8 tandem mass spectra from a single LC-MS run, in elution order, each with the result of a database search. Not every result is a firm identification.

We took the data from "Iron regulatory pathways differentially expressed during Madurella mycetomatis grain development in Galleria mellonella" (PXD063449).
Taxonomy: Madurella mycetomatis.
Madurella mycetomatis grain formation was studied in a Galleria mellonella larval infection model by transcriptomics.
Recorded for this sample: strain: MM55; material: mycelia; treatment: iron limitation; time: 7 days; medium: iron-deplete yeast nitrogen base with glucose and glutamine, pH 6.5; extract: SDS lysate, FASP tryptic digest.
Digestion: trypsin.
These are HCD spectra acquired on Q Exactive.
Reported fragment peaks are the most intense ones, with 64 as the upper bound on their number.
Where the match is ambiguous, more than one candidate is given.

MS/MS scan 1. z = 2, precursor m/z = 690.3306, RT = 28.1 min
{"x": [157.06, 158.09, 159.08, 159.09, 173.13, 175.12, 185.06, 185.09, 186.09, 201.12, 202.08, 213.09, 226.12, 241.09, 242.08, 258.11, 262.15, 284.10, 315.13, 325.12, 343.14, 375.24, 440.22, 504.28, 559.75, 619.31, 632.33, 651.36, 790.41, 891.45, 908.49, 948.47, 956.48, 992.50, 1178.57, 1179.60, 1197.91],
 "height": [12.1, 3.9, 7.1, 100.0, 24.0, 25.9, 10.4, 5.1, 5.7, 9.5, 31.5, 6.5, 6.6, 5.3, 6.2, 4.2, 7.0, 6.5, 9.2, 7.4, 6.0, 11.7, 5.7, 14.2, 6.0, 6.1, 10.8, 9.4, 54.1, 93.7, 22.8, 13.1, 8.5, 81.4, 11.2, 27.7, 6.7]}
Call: SNWTTTGQELSR (secure, 99%)
Modifications: none; Molecular formula: C57H90N18O22; Precursor error: -0.8 ppm; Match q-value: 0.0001; Protein's organism: Madurella mycetomatis
Fragment annotation:
y1-NH3+	158.09
imm(W)	159.09
internal LS-CO	173.13
y1+	175.12
b2-NH3+	185.06
internal GQ	186.09
internal LS	201.12
b2+	202.08
internal QE	258.11
y2+	262.15
internal GQE	315.13
y3+	375.24
y4+	504.28
y5+	632.33
y7+	790.41
y8+	891.45
y9+	992.50
y10+	1178.57

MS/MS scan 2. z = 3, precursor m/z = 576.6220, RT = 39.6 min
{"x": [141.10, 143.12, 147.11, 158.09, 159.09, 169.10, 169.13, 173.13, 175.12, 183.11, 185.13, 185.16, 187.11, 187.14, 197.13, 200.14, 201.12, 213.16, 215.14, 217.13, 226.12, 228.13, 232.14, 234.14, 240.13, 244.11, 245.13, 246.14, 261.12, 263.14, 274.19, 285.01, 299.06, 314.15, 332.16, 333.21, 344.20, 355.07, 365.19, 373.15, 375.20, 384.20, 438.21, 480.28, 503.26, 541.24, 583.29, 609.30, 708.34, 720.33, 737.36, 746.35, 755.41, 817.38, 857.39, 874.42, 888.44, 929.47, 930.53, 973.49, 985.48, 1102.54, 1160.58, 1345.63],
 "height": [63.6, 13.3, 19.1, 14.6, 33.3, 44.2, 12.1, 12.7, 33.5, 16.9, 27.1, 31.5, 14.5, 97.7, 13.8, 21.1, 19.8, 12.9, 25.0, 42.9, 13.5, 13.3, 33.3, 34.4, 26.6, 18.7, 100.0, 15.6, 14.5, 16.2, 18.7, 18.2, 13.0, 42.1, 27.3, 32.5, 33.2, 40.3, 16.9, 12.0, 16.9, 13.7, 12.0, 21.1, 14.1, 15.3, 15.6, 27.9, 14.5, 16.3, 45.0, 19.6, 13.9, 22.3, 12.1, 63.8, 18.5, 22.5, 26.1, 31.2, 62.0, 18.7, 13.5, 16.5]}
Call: TLPAGWEVHQTFEGR (secure, 99%)
Modifications: none; Molecular formula: C78H114N22O23; Precursor error: +0.8 ppm; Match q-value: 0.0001; Protein's organism: Madurella mycetomatis
Fragment annotation:
y1-NH3+	158.09
imm(W)	159.09
y1+	175.12
a2+	187.14
b2-H2O+	197.13
b2+	215.14
internal PAG	226.12
y2+	232.14
internal GWE	373.15
internal PAGWE	541.24
y5+	609.30
y6-NH3+	720.33
y6+	737.36
y7-NH3+	857.39
y7+	874.42
y8+	973.49
y9+	1102.54
y11+	1345.63

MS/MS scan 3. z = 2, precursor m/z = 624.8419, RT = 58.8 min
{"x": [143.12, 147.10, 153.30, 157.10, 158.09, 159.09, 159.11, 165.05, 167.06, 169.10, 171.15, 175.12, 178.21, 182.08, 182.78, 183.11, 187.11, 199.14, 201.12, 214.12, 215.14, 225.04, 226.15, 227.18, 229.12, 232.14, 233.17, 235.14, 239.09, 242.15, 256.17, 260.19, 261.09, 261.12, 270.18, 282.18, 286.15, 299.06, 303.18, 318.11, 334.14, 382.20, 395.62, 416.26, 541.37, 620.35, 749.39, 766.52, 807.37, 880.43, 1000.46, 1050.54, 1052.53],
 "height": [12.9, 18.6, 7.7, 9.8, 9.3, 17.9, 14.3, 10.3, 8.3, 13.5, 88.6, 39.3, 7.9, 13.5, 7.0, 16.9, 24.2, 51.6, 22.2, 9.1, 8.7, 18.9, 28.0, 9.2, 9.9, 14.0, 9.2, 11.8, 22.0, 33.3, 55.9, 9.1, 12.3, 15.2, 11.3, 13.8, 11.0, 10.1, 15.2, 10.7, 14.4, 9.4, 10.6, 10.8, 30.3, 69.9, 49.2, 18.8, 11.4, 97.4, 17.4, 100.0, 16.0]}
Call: VVGIMEGFIQR (secure, 99%)
Modifications: none; Molecular formula: C56H93N15O15S; Precursor error: -0.3 ppm; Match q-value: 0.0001; Protein's organism: Madurella mycetomatis
Fragment annotation:
internal VG	157.10
y1-NH3+	158.09
a2+	171.15
y1+	175.12
b2+	199.14
internal IQ	242.15
b3+	256.17
internal ME	261.09
internal VGI	270.18
y2-NH3+	286.15
y2+	303.18
internal MEG	318.11
y3+	416.26
y5+	620.35
y6+	749.39
y7+	880.43
y9+	1050.54

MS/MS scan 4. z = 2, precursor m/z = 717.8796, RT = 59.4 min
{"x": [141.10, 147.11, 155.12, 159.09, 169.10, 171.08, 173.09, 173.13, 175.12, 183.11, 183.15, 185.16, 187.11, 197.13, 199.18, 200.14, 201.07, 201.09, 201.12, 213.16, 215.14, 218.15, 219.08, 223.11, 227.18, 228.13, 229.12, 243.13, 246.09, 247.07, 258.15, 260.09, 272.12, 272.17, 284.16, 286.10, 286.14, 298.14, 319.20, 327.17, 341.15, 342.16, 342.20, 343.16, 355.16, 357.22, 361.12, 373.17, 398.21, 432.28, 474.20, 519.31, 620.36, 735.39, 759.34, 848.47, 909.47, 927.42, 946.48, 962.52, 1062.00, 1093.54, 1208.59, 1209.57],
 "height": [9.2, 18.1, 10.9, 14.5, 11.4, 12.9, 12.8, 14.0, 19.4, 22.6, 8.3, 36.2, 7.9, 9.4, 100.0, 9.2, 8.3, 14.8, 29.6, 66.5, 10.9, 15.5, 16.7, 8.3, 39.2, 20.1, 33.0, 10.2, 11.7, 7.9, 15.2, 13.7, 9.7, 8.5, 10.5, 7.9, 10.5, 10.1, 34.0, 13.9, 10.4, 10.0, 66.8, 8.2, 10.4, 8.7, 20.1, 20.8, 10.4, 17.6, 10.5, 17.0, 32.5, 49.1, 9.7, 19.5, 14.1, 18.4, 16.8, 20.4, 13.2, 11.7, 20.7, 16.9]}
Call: LLDMNLDTSLTAK (secure, 99%)
Modifications: none; Molecular formula: C61H107N15O22S; Precursor error: +0.7 ppm; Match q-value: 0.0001; Protein's organism: Madurella mycetomatis
Fragment annotation:
y1+	147.11
internal TA	173.09
internal LT-H2O	197.13
a2+	199.18
y2-H2O+	200.14
y2-NH3+	201.12
internal LT	215.14
y2+	218.15
internal DM-CO	219.08
b2+	227.18
internal NL	228.13
internal LD	229.12
internal MN	246.09
internal DM	247.07
y3+	319.20
b3+	342.20
internal NLD	343.16
internal DMN	361.12
y4+	432.28
internal LDMN	474.20
y5+	519.31
y6+	620.36
y7+	735.39
y8+	848.47
y9+	962.52
y11+	1208.59

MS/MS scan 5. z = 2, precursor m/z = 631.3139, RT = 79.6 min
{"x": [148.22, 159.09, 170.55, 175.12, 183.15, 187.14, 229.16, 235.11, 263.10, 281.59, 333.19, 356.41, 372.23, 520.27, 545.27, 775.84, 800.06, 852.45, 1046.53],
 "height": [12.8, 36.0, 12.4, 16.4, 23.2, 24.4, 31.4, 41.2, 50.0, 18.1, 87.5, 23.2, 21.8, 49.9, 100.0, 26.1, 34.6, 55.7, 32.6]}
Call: FDFPPLPDWK (probable, 90%)
Modifications: none; Molecular formula: C64H84N12O15; Precursor error: -3.7 ppm; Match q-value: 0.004; Protein's organism: Madurella mycetomatis
Fragment annotation:
imm(W)	159.09
a2+	235.11
b2+	263.10
y2+	333.19
internal PPLPD	520.27
y4+	545.27
y7+	852.45

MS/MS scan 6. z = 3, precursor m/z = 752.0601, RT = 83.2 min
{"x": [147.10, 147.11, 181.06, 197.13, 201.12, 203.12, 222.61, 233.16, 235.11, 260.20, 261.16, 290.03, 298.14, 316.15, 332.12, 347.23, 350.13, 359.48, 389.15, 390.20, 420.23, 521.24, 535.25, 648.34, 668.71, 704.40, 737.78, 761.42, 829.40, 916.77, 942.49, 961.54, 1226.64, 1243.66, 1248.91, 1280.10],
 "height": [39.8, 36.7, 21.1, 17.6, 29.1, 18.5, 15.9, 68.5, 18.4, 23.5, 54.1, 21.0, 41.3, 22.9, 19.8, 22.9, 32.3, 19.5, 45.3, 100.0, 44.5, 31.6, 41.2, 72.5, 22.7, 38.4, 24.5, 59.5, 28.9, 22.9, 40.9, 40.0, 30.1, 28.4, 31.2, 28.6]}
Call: FSDLKIPEAYESLILDC[+57.0215]IK (secure, 99%)
Modifications: carbamidomethylation on C17; Molecular formula: C103H164N22O32S; Precursor error: -0.8 ppm; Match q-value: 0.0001; Protein's organism: Madurella mycetomatis
Fragment annotation:
y1+	147.11
b2+	235.11
y2+	260.20
internal PEA	298.14
b3-H2O+	332.12
b3+	350.13
internal LDC[+57.0215]	389.15
y3+	420.23
y4+	535.25
y5+	648.34
b6+	704.40
y6+	761.42
y8+	961.54

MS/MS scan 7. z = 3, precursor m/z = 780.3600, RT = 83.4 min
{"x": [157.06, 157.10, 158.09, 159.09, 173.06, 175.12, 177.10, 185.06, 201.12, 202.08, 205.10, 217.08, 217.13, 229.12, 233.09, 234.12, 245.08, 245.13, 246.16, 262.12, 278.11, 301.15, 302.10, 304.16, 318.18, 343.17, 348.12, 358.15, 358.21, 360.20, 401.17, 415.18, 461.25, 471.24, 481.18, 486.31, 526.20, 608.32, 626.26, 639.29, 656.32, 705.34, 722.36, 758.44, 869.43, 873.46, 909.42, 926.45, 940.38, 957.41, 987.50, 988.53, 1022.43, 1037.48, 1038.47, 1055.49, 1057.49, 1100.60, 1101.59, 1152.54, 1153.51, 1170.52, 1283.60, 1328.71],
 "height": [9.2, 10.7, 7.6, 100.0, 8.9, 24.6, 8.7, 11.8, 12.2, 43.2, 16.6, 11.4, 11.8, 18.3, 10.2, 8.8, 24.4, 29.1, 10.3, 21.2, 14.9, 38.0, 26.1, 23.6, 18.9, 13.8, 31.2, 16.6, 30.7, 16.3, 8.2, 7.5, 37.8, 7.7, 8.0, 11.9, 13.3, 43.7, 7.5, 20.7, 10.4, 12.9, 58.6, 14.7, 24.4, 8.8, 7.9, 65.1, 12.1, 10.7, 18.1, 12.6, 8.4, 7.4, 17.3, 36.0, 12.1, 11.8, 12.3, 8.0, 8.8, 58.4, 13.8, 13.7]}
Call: ANWGNIGDEVIDEGFNFTNAR (secure, 99%)
Modifications: none; Molecular formula: C102H147N29O35; Precursor error: -1.4 ppm; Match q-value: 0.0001; Protein's organism: Madurella mycetomatis
Fragment annotation:
a2+	158.09
imm(W)	159.09
internal GD	173.06
y1+	175.12
internal EV-CO	201.12
internal DE-CO	217.08
internal EV	229.12
internal FN-CO	234.12
internal DE	245.08
y2+	246.16
internal FN	262.12
internal GDE	302.10
y3-NH3+	343.17
internal NWG	358.15
y3+	360.20
internal GDEV	401.17
internal IGDE	415.18
y4+	461.25
internal WGNI	471.24
b5-NH3+	526.20
y5+	608.32
b6-NH3+	639.29
b6+	656.32
y6-NH3+	705.34
y6+	722.36
y7+	869.43
y8-NH3+	909.42
y8+	926.45
b9-NH3+	940.38
b9+	957.41
y9-H2O+	1037.48
b10-H2O+	1038.47
y9+	1055.49
b11-NH3+	1152.54
y10+	1170.52
y11+	1283.60

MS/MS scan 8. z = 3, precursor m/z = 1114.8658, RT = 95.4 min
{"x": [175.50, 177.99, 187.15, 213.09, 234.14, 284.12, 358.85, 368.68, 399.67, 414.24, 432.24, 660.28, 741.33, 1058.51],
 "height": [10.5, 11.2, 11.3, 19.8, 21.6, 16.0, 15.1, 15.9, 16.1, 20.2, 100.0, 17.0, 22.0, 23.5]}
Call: DKETADVWIPDAEVYYDYFTYQVVPTSK (uncertain, 60%)
Fragment annotation:
internal PD	213.09
y2+	234.14
internal PDA	284.12
y4-H2O+	414.24
y4+	432.24
b6+	660.28
b7-H2O+	741.33
b9+	1058.51